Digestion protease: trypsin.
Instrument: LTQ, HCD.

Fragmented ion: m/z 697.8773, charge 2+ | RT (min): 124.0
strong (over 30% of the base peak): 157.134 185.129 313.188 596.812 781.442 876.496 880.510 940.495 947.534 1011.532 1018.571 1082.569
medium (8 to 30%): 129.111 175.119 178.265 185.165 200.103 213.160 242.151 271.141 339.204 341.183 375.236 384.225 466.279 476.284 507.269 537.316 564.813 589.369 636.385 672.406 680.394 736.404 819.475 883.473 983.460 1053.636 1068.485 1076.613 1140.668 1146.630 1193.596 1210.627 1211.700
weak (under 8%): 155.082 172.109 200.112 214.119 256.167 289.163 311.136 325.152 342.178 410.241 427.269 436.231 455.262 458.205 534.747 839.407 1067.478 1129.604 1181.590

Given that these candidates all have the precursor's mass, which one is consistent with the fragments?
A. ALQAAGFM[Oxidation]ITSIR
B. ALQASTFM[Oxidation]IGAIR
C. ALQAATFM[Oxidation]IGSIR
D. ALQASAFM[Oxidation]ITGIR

Answer A: ALQAAGFM[Oxidation]ITSIR.

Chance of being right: 99%
Matched peaks: 175.119 is y1+ +R, 375.236 is y3+ +SI, 476.284 is y4+ +T, 589.369 is y5+ +I, 736.404 is y6+ +M[Oxidation], 883.473 is y7+ +F, 940.495 is y8+ +G, 1011.532 is y9+ +A, 1082.569 is y10+ +A, 1210.627 is y11+ +Q, 185.129 is b2+ +AL, 313.188 is b3+ +Q, 384.225 is b4+ +A, 455.262 is b5+ +A, 672.406 is y6-CH4SO+, 819.475 is y7-CH4SO+, 876.496 is y8-CH4SO+, 947.534 is y9-CH4SO+, 1018.571 is y10-CH4SO+, 1146.630 is y11-CH4SO+, 1193.596 is y11-NH3+, 596.812 is y11-H2O++, 157.134 is a2+, 427.269 is a5+, 172.109 is QA-CO internal, 200.103 is QA internal, 242.151 is LQ internal, 271.141 is QAA internal